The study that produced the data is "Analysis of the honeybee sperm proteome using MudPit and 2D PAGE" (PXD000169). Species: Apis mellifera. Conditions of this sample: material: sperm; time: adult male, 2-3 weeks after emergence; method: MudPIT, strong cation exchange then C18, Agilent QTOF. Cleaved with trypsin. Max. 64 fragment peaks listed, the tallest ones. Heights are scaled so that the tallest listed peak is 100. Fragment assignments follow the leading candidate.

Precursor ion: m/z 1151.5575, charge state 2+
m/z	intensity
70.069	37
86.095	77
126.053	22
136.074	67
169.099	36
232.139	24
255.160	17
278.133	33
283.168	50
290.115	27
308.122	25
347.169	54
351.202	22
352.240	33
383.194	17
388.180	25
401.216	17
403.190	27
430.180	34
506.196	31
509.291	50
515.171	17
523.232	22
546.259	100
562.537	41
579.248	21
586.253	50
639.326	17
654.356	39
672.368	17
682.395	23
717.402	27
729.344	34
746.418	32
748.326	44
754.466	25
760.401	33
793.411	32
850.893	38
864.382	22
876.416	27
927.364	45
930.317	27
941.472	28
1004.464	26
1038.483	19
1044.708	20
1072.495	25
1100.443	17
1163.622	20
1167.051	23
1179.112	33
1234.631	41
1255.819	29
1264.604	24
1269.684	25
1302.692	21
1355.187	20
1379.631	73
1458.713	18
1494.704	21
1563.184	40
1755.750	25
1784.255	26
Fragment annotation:
86.095,imm L/I
136.074,imm Y
232.139,y(2)
290.115,int. YSG-H2O
308.122,int. YSG
347.169,y(3)
403.190,b(4)-H2O
546.259,y(5)
748.326,y(7)
876.416,y(9)
941.472,y(18) 2+
1004.464,y(10)
1038.483,b(10)
1264.604,y(12)
1379.631,y(13)
Best hit: LYSGFGGQLDFIQGAAMAQDGR
Match probability: 90%
Other candidates: none close
Formula: C101H152N28O32S
Theoretical neutral mass: 2301.0848 Da
Mass error: +6.8 ppm
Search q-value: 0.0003
Protein: Uncharacterized protein LOC409179 (409179, A0A7M7R3E7)
Taxon: Apis mellifera
Order not shown by the fragments: L1-G4, F5-L9, F11-I12, G14-A15, A16-M17, A18-Q19, G21-R22